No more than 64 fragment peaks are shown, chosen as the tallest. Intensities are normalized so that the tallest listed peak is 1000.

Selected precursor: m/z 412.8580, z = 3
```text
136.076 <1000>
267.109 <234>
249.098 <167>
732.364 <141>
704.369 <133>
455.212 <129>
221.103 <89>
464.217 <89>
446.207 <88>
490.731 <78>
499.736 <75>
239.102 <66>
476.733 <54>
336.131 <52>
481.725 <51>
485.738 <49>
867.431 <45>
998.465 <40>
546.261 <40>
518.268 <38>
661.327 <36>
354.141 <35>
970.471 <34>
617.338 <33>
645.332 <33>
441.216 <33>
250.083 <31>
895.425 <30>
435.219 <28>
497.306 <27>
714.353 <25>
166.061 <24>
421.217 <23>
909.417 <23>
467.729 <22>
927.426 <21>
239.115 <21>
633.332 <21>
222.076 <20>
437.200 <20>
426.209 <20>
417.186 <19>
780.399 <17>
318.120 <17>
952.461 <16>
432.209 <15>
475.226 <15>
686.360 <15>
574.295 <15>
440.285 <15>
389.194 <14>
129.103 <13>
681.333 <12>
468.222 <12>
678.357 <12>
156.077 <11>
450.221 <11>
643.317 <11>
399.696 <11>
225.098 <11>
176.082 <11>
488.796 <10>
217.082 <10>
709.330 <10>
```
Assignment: EHSVSGRSSAYG, probability 0.85 or none of these, probability 0.15
Modified residues: none; Calculated mass: 1235.5531 Da; Bonds covered: 4 of 11; Neutral mass: 1235.552 Da
Marked peaks:
```text
136.076 <1000> imm(Y)
267.109 <234> b2
249.098 <167> b2-H2O
732.364 <141> unassigned
704.369 <133> unassigned
455.212 <129> b9-H2O^2+
221.103 <89> unassigned
464.217 <89> b9^2+
446.207 <88> unassigned
490.731 <78> b10-H2O^2+
499.736 <75> b10^2+
239.102 <66> y2
476.733 <54> unassigned
336.131 <52> b3-H2O
481.725 <51> unassigned
485.738 <49> y10^2+
867.431 <45> unassigned
998.465 <40> b10
546.261 <40> unassigned
518.268 <38> unassigned
661.327 <36> unassigned
354.141 <35> b3
970.471 <34> a10
617.338 <33> unassigned
645.332 <33> unassigned
441.216 <33> unassigned
250.083 <31> unassigned
895.425 <30> unassigned
435.219 <28> unassigned
497.306 <27> unassigned
714.353 <25> unassigned
166.061 <24> unassigned
421.217 <23> unassigned
909.417 <23> b9-H2O
467.729 <22> unassigned
927.426 <21> b9
239.115 <21> a2
633.332 <21> unassigned
222.076 <20> unassigned
437.200 <20> unassigned
426.209 <20> unassigned
417.186 <19> unassigned
780.399 <17> unassigned
318.120 <17> unassigned
952.461 <16> unassigned
432.209 <15> unassigned
475.226 <15> unassigned
686.360 <15> unassigned
574.295 <15> unassigned
440.285 <15> unassigned
389.194 <14> unassigned
129.103 <13> unassigned
681.333 <12> unassigned
468.222 <12> unassigned
678.357 <12> unassigned
156.077 <11> unassigned
450.221 <11> unassigned
643.317 <11> unassigned
399.696 <11> unassigned
225.098 <11> int(HS)
176.082 <11> unassigned
488.796 <10> unassigned
217.082 <10> unassigned
709.330 <10> unassigned
```

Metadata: Protein cleavage by Asp-N. Setup: Orbitrap Exploris 480, HCD.